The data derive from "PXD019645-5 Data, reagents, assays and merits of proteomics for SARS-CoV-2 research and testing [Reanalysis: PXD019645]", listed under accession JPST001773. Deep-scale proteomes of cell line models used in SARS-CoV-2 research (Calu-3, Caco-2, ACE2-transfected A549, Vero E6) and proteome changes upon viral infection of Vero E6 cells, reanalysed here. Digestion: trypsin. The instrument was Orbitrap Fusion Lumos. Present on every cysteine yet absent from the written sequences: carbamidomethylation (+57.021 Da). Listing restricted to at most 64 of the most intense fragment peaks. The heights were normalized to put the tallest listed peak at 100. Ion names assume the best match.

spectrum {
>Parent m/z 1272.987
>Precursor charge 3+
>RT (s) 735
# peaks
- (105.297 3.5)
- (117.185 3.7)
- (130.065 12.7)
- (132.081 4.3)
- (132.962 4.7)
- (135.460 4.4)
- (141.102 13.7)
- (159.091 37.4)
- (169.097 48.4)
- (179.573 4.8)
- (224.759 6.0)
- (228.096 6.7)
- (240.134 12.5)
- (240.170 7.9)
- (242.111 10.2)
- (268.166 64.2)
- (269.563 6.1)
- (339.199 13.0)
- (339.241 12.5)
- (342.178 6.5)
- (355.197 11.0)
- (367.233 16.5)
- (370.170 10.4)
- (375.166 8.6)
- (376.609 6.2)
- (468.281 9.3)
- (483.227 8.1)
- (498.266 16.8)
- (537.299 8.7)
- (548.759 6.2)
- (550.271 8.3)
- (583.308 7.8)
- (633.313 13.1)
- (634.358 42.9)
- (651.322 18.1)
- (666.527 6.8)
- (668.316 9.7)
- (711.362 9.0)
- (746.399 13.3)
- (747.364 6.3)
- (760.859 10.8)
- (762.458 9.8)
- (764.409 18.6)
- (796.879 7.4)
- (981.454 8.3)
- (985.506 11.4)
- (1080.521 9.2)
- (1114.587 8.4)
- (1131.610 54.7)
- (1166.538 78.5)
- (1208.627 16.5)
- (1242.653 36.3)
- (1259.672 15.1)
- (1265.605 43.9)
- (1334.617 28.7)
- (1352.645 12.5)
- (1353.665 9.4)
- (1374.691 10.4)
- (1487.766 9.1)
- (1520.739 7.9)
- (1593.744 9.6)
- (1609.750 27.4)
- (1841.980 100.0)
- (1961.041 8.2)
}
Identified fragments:
m/z 141.102: int(AP-CO)
m/z 159.091: Imm-W
m/z 169.097: int(AP)
m/z 240.134: int(APA)
m/z 242.111: int(PGS)
m/z 268.166: int(PAV)
m/z 342.178: b3
m/z 355.197: int(PGSL)
m/z 367.233: int(PAVV)
m/z 370.170: int(QPSG)
m/z 375.166: int(PNY)
m/z 468.281: int(PGSLI)
m/z 498.266: int(PSGQK)
m/z 537.299: y4
m/z 550.271: b5
m/z 583.308: int(PGSLID)
m/z 633.313: b12++
m/z 634.358: y5
m/z 651.322: b6
m/z 668.316: b13-NH3++
m/z 746.399: b7-H2O
m/z 747.364: b7-NH3
m/z 760.859: b14-H2O++
m/z 762.458: y6
m/z 764.409: b7
m/z 796.879: b15-NH3++
m/z 981.454: b9
m/z 1114.587: y10-NH3
m/z 1131.610: y10
m/z 1166.538: b11
m/z 1242.653: y11-NH3
m/z 1259.672: y11
m/z 1265.605: b12
m/z 1334.617: b13-H2O
m/z 1352.645: b13
m/z 1374.691: y12
m/z 1487.766: y13
m/z 1609.750: b15
m/z 1841.980: y17
Rank 1: INNAHTIGCNAVSWAPAVVPGSLIDQPSGQKPNYIK
Certainty: very likely, 90%
Modifications: only the fixed ones | Formula: C169H266N48O51S | Intensity explained: 81% | Bonds covered: 17 of 35 | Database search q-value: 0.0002 | Precursor neutral mass: 3815.939 Da | Residues whose order the peaks leave open: I1-N3, A4-H5, G8-C9, N10-A11, W14-A15, P16-V19, P20-L23, P27-Q30, N33-K36